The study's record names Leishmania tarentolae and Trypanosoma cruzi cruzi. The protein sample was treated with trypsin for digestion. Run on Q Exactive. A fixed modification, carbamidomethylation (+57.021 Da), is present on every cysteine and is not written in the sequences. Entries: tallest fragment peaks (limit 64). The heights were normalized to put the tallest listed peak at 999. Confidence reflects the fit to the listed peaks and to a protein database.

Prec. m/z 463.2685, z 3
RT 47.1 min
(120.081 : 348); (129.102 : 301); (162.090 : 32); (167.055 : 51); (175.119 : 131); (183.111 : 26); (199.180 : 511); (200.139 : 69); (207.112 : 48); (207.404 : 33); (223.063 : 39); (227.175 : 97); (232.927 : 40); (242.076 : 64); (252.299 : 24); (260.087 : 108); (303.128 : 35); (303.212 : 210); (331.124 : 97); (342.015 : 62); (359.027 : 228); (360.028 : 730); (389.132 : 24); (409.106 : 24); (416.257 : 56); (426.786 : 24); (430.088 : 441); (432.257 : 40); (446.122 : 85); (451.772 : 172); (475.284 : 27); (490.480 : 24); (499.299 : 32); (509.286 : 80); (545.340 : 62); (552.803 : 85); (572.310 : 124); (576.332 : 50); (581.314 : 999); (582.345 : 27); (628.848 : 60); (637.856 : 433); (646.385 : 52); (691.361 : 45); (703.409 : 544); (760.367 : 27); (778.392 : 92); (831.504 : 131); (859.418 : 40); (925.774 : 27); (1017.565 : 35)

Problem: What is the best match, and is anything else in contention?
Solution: {"LLGSDAKGTLEKR": "99%"}

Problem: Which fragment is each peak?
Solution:
175.119 → y1
303.212 → y2
432.257 → y3
545.340 → y4
646.385 → y5
703.409 → y6
831.504 → y7
416.257 → y7^2
451.772 → y8^2
1017.565 → y9
509.286 → y9^2
552.803 → y10^2
581.314 → y11^2
637.856 → y12^2
227.175 → b2
572.310 → y11-H2O^2
628.848 → y12-H2O^2
199.180 → a2
200.139 → AK internal
242.076 → GSD-H2O internal
260.087 → GSD internal
331.124 → GSDA internal
Further peaks fit a co-eluting peptide: FSDTINTK, 2+, precursor 463.24. Ions: y4 475.284, y5 576.332, y6 691.361, y7 778.392